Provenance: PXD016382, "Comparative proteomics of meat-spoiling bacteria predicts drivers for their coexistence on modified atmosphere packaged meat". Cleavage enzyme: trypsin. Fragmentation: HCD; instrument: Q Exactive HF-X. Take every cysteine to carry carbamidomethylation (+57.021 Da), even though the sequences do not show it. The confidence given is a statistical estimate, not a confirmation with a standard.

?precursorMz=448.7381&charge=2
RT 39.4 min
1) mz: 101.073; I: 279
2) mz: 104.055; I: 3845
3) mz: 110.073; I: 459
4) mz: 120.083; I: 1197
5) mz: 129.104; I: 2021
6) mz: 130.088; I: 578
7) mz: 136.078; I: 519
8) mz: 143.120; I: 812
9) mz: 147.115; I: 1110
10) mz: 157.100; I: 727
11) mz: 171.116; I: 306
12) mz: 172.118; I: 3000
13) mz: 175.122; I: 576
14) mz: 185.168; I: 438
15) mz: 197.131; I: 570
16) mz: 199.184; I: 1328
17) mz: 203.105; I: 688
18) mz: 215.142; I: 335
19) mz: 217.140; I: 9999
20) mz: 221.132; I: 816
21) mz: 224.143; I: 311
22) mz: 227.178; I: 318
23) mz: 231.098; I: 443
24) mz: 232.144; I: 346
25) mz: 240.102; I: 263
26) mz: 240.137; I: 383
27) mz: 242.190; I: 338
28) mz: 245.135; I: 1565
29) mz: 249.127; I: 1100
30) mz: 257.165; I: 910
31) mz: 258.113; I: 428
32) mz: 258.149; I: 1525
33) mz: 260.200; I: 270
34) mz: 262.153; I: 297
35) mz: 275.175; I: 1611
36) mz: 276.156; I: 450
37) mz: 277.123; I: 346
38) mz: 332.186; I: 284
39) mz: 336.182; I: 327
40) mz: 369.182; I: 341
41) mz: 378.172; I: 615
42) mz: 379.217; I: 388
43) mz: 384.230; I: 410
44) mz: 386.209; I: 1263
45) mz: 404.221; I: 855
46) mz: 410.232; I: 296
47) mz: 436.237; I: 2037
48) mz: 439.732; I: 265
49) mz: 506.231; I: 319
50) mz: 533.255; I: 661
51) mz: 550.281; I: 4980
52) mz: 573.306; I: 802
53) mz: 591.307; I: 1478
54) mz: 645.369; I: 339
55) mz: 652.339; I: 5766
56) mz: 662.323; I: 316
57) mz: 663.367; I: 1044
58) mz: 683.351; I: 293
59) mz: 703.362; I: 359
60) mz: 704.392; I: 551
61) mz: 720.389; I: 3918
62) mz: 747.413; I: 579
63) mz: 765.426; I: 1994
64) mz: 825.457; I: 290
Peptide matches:
* MLTFEQK | near certain, 99%
Formula: C40H65N9O12S
Calculated mass: 895.4473 Da
Matched intensity: 56%
Bonds covered: 5 of 6
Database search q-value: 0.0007
Measured neutral mass: 895.462 Da
Ion assignments: 217.14 [a2] | 652.34 [y5] | 104.06 [imm M] | 129.10 [y1-H2O] | 765.43 [y6] | 275.18 [y2] | 245.14 [b2] | 258.15 [y2-NH3] | 386.21 [y3-H2O] | 120.08 [imm F] | 147.12 [y1] | 249.13 [TF internal] | 257.17 [y2-H2O] | 404.22 [y3] | 221.13 [TF-CO internal] | 378.17 [TFE internal] | 747.41 [y6-H2O] | 130.09 [y1-NH3] | 197.13 [LT-H2O internal] | 258.11 [EQ internal] | 277.12 [FE internal] | 215.14 [LT internal] | 506.23 [TFEQ internal] | 101.07 [imm Q] | 439.73 [prec-H2O(2+)] | 240.10 [EQ-H2O internal]